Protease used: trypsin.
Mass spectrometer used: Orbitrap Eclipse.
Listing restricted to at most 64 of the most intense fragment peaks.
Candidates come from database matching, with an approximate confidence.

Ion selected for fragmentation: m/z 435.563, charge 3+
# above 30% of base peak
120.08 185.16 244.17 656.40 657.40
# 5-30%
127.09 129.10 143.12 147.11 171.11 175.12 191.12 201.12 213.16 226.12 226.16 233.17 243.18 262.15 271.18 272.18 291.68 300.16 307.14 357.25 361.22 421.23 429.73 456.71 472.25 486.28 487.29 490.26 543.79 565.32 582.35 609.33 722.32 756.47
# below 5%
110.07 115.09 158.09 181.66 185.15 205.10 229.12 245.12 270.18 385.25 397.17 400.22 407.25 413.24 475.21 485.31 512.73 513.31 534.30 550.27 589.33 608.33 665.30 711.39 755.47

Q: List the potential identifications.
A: AFDLFEPGRPR
Match probability: 99%
Could also be: none close

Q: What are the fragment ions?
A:
- y(1), 175.12
- y(2), 272.18
- y(5), 582.35
- y(5)^2, 291.68
- y(6), 711.39
- y(7)^2, 429.73
- y(8)^2, 486.28
- y(9)^2, 543.79
- y(1)-NH3, 158.09
- y(5)-NH3, 565.32
- y(10)-H2O^2, 608.33
- a(2), 191.12
- immonium F, 120.08
Another precursor seems to contribute: LVGIELPK, charge 2, m/z 434.78; its peaks: y(1) 147.11, b(2) 213.16, y(2) 244.17, b(3) 270.18, y(3) 357.25, y(6) 656.40, y(7) 755.47